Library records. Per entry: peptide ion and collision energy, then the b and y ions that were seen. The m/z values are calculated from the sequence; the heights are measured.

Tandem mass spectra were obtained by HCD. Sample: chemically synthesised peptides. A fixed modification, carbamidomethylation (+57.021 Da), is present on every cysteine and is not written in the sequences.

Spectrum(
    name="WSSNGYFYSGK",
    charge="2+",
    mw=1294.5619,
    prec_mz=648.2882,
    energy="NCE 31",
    mz=np.array([147.11,204.13,274.12,291.17,361.15,454.23,532.22,601.30,764.36,821.38,935.43,1005.41,1022.46,1109.49]),
    h=np.array([0.208,0.364,0.248,0.912,0.038,0.770,0.028,0.833,0.257,0.561,0.483,0.076,0.839,1.000]),
    annotation=["y1","y2","b2","y3","b3","y4","b5","y5","y6","y7","y8","b8","y9","y10"]
)

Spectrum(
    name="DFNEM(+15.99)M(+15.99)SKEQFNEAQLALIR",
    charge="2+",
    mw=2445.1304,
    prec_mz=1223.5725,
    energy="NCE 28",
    mz=np.array([175.12,263.10,288.20,377.15,401.29,472.32,506.19,585.41,653.22,713.47,780.43,784.50,800.26,823.95,887.29,897.46,913.55,970.98,1015.39,1023.43,1027.59,1035.50,1092.52,1144.43,1166.06,1174.66,1272.49,1302.72,1431.76,1559.85]),
    h=np.array([0.828,0.075,0.354,0.172,0.562,0.774,0.267,0.548,0.236,0.429,0.096,0.750,0.155,0.069,0.107,0.261,0.262,0.666,0.111,0.097,0.644,0.379,0.412,0.304,1.000,0.784,0.121,0.624,0.500,0.082]),
    annotation=["y1","b2","y2","b3","y3","y4","b4","y5","b5","y6","y13 2+","y7","b6","y14 2+","b7","y15 2+","y8","y16 2+","b8","b17 2+","y9","y17 2+","y18 2+","b9","y19 2+","y10","b10","y11","y12","y13"]
)

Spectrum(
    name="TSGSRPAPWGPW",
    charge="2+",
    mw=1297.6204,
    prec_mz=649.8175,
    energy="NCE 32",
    mz=np.array([189.09,205.10,302.15,359.17,489.24,499.25,547.77,642.30,657.33,754.38,940.46,997.48,1053.53,1110.55,1197.58]),
    h=np.array([0.053,0.113,1.000,0.379,0.157,0.080,0.061,0.142,0.286,0.051,0.377,0.888,0.034,0.152,0.037]),
    annotation=["b2","y1","y2","y3","b5","b10 2+","b11 2+","y5","b7","b8","b9","b10","y9","y10","y11"]
)

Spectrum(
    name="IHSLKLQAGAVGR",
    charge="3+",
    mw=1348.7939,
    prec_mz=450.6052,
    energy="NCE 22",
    mz=np.array([175.12,201.63,232.14,251.15,265.66,290.18,329.69,331.21,338.18,346.73,386.23,402.25,410.76,446.27,450.27,451.27,459.27,474.78,506.82,510.30,530.30,550.33,559.84,579.36,588.35,618.86,658.36,692.45,771.45,820.50,891.54,899.54]),
    h=np.array([0.007,0.001,0.015,0.330,0.003,0.002,0.017,0.016,0.022,0.007,0.009,0.038,0.014,0.034,0.112,0.659,0.100,0.005,0.065,0.007,0.113,1.000,0.003,0.008,0.001,0.059,0.048,0.005,0.037,0.002,0.001,0.006]),
    annotation=["y1","y4 2+","y2","b2","y6 2+","b5 2+","y7 2+","y3","b3","b6 2+","y8 2+","y4","b7 2+","b8 2+","y9 2+","b4","y5","b9 2+","y10 2+","b10 2+","y6","y11 2+","b11 2+","b5","b12 2+","y12 2+","y7","b6","y8","b7","b8","y9"]
)

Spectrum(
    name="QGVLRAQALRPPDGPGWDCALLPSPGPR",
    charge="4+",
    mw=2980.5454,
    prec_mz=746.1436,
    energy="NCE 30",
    mz=np.array([175.12,186.09,213.63,285.16,305.67,362.21,426.25,513.28,547.33,610.33,639.00,682.34,701.90,723.41,730.41,807.45,836.50,896.43,900.49,907.54,958.00,1038.02,1067.57,1073.53,1130.08,1182.59,1186.62]),
    h=np.array([0.062,0.013,0.008,0.016,0.088,0.026,0.116,0.064,0.017,1.000,0.031,0.017,0.124,0.207,0.027,0.064,0.118,0.023,0.056,0.043,0.105,0.031,0.021,0.143,0.097,0.017,0.021]),
    annotation=["y1","b2","y4 2+","b3","y6 2+","y7 2+","y4","y5","b10 2+","y6","b18 3+","y19 3+","b13 2+","y7","b14 2+","b16 2+","y8","y17 2+","b17 2+","y9","b18 2+","b19 2+","y10","b20 2+","b21 2+","y11","b22 2+"]
)

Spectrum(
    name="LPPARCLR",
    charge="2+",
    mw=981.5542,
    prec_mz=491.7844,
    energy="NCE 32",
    mz=np.array([175.12,211.14,288.20,386.72,435.24,448.23,675.37,695.37,772.42,808.45,869.48]),
    h=np.array([0.365,0.182,0.033,0.179,1.000,0.060,0.029,0.039,0.276,0.083,0.044]),
    annotation=["y1","b2","y2","y6 2+","y7 2+","y3","y5","b6","y6","b7","y7"]
)

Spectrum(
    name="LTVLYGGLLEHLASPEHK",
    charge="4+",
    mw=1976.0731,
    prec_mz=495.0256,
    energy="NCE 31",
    mz=np.array([147.11,215.14,284.17,314.21,427.29,459.74,510.27,524.26,580.81,597.30,637.35,665.86,668.34,694.37,775.90,781.42,832.44,918.48]),
    h=np.array([0.126,0.285,0.145,0.210,0.123,0.277,0.185,0.158,0.650,0.128,0.111,0.290,0.285,1.000,0.696,0.200,0.264,0.075]),
    annotation=["y1","b2","y2","b3","b4","y8 2+","y4","y9 2+","y10 2+","y5","y11 2+","y12 2+","y6","y13 2+","y14 2+","y7","y15 2+","y8"]
)

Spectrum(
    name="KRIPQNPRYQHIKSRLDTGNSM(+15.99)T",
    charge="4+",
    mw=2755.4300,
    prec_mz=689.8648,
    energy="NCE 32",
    mz=np.array([120.07,267.10,285.20,354.13,473.60,511.29,553.99,641.36,672.73,709.89,711.07,763.76,766.43,801.78,830.79,879.80]),
    h=np.array([0.339,0.169,0.045,0.072,0.099,0.049,0.060,0.119,0.046,0.300,0.367,0.179,0.127,1.000,0.806,0.331]),
    annotation=["y1","y2","b2","y3","b11 3+","b12 3+","b13 3+","b10 2+","b16 3+","b11 2+","b17 3+","b19 3+","b12 2+","b20 3+","b21 3+","b22 3+"]
)